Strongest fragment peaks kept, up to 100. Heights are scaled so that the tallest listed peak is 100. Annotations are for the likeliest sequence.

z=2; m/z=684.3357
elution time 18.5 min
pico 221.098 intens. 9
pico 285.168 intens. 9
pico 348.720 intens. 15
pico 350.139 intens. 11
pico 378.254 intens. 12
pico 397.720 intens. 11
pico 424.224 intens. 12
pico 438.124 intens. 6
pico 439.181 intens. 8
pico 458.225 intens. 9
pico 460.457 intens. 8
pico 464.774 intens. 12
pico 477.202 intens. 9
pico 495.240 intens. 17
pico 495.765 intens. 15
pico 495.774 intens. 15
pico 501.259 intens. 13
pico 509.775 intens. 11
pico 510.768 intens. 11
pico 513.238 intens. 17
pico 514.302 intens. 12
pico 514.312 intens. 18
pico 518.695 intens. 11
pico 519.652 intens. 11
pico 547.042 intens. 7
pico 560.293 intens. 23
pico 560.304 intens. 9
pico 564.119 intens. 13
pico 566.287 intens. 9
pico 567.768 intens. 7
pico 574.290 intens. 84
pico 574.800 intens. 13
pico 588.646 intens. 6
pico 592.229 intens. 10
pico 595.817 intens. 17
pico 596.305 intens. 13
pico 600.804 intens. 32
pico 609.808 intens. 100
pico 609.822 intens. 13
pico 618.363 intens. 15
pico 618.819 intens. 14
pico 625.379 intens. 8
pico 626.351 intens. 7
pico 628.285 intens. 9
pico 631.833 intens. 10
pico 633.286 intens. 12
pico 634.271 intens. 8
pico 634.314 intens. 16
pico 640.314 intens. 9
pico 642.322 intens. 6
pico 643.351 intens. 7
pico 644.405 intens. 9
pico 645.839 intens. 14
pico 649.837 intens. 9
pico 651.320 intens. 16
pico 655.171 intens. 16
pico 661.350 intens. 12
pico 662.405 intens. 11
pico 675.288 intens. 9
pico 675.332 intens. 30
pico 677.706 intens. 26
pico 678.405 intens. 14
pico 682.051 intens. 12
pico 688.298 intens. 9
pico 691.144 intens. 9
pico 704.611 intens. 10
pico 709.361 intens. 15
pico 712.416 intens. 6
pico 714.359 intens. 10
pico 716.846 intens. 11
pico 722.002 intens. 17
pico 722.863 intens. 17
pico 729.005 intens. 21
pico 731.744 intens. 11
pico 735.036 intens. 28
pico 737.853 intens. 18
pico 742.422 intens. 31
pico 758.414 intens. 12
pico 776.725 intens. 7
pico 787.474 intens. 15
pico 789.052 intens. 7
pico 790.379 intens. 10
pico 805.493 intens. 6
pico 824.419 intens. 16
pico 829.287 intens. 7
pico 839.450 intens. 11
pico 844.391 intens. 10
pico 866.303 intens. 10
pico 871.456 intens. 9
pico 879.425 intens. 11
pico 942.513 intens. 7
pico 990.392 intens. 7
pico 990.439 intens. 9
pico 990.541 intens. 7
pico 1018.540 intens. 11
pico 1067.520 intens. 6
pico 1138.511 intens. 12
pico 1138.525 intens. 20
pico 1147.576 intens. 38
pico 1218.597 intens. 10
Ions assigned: 221.098 [y2]; 350.139 [y3]; 477.202 [internal EFEA]; 501.259 [b8-NH3^2]; 509.775 [b8^2]; 514.312 [b4]; 574.290 [b9^2]; 600.804 [b10-H2O^2]; 609.808 [b10^2]; 675.332 [precursor-H2O^2]; 742.422 [b6]; 871.456 [b7]; 990.541 [a8]; 1018.540 [b8]; 1138.525 [y9]; 1147.576 [b9]; 1218.597 [b10]
Proposed peptide: TKQRIDEFEAM (high)
Modifications: none
Calculated monoisotopic mass: 1366.6551 Da
Error: +1.3 ppm
Intensity explained: 31%

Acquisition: Sample: Mus musculus. Experimental condition: material: liver; extract: endogenous peptide extract. Digestion: none; peptides measured without protease treatment. The instrument used was timsTOF HT.